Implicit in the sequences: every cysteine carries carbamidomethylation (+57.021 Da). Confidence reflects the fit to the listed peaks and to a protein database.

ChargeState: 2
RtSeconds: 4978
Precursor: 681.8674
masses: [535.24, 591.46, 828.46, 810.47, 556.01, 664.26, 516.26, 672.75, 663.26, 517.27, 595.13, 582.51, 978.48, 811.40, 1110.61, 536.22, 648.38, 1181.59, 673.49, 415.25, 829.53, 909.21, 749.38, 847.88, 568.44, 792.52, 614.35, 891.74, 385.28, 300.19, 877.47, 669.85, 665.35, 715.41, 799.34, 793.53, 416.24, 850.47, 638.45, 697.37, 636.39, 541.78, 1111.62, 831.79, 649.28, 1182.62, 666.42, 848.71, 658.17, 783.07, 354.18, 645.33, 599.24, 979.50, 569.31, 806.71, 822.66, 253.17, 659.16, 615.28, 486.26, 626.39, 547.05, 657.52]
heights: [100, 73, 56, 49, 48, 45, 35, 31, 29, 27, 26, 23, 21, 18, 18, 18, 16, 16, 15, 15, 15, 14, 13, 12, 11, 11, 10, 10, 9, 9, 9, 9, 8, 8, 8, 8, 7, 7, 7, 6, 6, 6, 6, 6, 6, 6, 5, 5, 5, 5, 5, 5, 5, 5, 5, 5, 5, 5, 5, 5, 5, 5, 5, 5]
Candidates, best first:
  TIAVTQTLPNAAY (prob. 0.99)
Modifications: none | Formula: C61H99N15O20 | Precursor error: +0.9 ppm | Matched intensity: 43% | Bond coverage: 7 of 12 | Protein match: Olfactomedin-4 (OLFM4, Q6UX06) | Residues: 357-369 | Organism: Homo sapiens | Neutral mass: 1361.720 Da
Annotated peaks:
ion	m/z
y5	535.24
b8	828.46
b8-H2O	810.47
prec-H2O++	672.75
y9	978.48
b11	1110.61
y5 13C	536.22
y6	648.38
b12	1181.59
b8 13C	829.53
y7	749.38
b6	614.35
b4	385.28
y8	877.47
b7	715.41
b7-H2O	697.37
b11 13C	1111.62
y6 13C	649.28
b12 13C	1182.62
y9 13C	979.50
y2	253.17
b6 13C	615.28
b5	486.26

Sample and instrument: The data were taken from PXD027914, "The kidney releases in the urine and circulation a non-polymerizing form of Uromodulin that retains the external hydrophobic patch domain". Species: Homo sapiens. Recorded for this sample: method: Orbitrap Fusion Lumos, chymotrypsin digest, CID. Proteins were cut into peptides with chymotrypsin. Fragmentation type: CID. The fragment scans are low resolution (about ±0.5 m/z).